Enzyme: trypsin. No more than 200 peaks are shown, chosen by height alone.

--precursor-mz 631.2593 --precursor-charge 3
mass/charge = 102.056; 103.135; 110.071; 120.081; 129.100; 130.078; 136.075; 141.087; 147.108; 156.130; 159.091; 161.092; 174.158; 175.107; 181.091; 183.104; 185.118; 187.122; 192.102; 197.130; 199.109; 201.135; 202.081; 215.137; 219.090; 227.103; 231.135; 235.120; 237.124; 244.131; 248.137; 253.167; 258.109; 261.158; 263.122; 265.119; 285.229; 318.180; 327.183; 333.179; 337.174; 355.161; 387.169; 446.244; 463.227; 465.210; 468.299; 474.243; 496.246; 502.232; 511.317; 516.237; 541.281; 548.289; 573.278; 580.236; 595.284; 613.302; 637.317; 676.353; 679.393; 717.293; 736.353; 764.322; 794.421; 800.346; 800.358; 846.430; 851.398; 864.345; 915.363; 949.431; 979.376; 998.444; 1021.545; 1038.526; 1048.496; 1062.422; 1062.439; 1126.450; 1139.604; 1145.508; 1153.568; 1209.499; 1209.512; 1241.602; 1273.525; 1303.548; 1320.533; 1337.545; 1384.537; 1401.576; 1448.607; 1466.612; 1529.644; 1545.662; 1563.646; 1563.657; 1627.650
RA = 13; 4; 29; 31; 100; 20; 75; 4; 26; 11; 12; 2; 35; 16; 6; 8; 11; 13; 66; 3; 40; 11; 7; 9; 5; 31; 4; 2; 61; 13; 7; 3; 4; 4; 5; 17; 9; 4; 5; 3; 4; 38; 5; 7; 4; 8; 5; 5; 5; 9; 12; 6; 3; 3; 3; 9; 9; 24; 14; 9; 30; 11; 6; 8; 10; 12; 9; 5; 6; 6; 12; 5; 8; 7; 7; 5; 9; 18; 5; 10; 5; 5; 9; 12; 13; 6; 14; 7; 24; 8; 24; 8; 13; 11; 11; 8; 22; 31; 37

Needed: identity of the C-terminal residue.
K, that is, lysine.

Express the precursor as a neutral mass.
That works out to 1890.756 Da: (m/z − 1.00728) × 3.

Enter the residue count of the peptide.
Peptide length = 15 residues.

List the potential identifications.
YTPEQFFDM(ox)HDM(ox)GNK (very high)

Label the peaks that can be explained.
102.056 is imm(E), 110.071 is imm(H), 120.081 is imm(F), 136.075 is imm(Y), 237.124 is a2, 244.131 is y2-NH3, 261.158 is y2, 265.119 is b2, 318.180 is y3, 355.161 is int. PEQ, 465.210 is y4, 502.232 is int. PEQF, 580.236 is y5, 717.293 is y6, 800.346 is y7-CH4SO, 864.345 is y7, 979.376 is y8, 1062.439 is y9-CH4SO, 1126.450 is y9, 1209.512 is y10-CH4SO, 1273.525 is y10, 1384.537 is y11-NH3, 1401.576 is y11, 1466.612 is y12-CH4SO, 1563.657 is y13-CH4SO, 1627.650 is y13

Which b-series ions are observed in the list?
b2.

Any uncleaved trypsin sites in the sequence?
No.

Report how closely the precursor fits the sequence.
m/z calculated: 631.2590. Resulting error: +0.4 ppm.

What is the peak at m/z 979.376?
The ion observed at m/z 979.376 is y8. It represents the last 8 residues (DMHDMGNK), charge 1+.